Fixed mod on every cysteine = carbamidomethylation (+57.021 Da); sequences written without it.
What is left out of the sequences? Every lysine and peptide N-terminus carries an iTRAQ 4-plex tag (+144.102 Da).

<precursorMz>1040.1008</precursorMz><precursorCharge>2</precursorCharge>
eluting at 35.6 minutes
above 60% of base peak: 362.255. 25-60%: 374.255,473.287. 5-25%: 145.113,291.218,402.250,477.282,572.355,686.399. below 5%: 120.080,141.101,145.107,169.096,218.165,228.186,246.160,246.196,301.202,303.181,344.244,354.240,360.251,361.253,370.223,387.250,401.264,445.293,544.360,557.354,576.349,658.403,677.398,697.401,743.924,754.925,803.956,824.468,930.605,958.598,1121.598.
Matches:
#1 TGVAVNKPAEFTVDAK - high, 99%
Intensity explained: 91% | Bonds covered: 13 of 15 | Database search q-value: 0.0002 | Source protein: Filamin-A (FLNA, P21333) | Location: 685-700 | Species: Homo sapiens | Precursor neutral mass: 2078.187 Da
Interpreted peaks: 362.255 = y2, 473.287 = b4, 374.255 = a3, 402.250 = b3, 291.218 = y1, 477.282 = y3, 686.399 = b6, 572.355 = b5, 677.398 = y5, 958.598 = b7, 246.160 = b1, 544.360 = a5, 576.349 = y4, 218.165 = a1, 303.181 = b2, 445.293 = a4, 387.250 = internal NK, 824.468 = y6, 1121.598 = y9, 344.244 = y2-H2O, 169.096 = internal PA, 557.354 = internal AVNK, 743.924 = b12-NH3^2+, 803.956 = y12^2+, 930.605 = a7, 697.401 = y10^2+, 658.403 = a6, 141.101 = internal PA-CO, 120.080 = F immonium

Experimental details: The sample derives from Homo sapiens. Experimental condition: material: brain vessel tissue; groups in itraq mix: control and three intracranial aneurysm subgroups (pooled). The sample was digested using trypsin. Instrument: LTQ Orbitrap, HCD.